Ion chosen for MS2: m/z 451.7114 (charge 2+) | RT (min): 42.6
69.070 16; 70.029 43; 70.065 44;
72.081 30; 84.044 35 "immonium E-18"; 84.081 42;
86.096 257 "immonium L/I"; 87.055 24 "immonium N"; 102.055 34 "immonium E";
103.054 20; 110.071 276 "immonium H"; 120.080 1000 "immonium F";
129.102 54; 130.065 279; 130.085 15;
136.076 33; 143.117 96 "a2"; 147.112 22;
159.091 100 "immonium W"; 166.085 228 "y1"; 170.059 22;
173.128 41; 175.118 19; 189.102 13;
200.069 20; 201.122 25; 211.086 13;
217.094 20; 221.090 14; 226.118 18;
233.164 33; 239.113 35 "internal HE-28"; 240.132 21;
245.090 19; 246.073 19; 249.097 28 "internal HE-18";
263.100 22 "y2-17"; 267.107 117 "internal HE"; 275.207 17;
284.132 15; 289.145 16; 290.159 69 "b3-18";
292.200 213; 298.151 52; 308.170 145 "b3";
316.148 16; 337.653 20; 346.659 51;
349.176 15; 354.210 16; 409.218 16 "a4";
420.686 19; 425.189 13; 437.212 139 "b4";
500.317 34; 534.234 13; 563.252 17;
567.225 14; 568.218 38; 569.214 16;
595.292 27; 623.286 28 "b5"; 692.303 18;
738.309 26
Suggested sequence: GIHEWNF
Estimated confidence: moderate
Precursor neutral mass: 901.408 Da

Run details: organism=Canis lupus familiaris. Experimental condition: strain: MDCK; material: cells; genotype: FLAG-tagged ASK1 stable expression with tetracycline-inducible Scrib shRNA; extract: biotin switch, anti-FLAG immunoprecipitation of ASK1, trypsin digest. Protein cleavage by trypsin. MS used: Q Exactive.